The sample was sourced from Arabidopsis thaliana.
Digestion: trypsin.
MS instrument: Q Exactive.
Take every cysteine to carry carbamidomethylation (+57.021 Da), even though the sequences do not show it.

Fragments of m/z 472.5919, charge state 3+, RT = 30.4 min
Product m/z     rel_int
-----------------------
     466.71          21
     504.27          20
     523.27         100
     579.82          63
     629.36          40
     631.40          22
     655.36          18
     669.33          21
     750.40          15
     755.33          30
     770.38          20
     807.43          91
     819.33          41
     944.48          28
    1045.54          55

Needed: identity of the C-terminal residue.
Lysine, symbol K.

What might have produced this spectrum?
SAVITHGFVLDEK
Certainty: confident

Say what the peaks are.
  504.27 y4
  523.27 y9 2+
  579.82 y10 2+
  629.36 y11 2+
  750.40 y6
  807.43 y7
  944.48 y8
  1045.54 y9

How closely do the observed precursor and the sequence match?
The error is +5.8 ppm, given a calculated m/z of 472.5892.

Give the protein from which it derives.
Isoleucine--tRNA ligase, chloroplastic/mitochondrial (OVA2, Q8RXK8), residues 708 to 720 (not unique: other genes encoding it, 3).

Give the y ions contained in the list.
y4, y6, y7, y8, y9, y10 and y11.

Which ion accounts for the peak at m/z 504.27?
The m/z 504.27 peak is y4, meaning the last 4 residues (LDEK), charge 1+.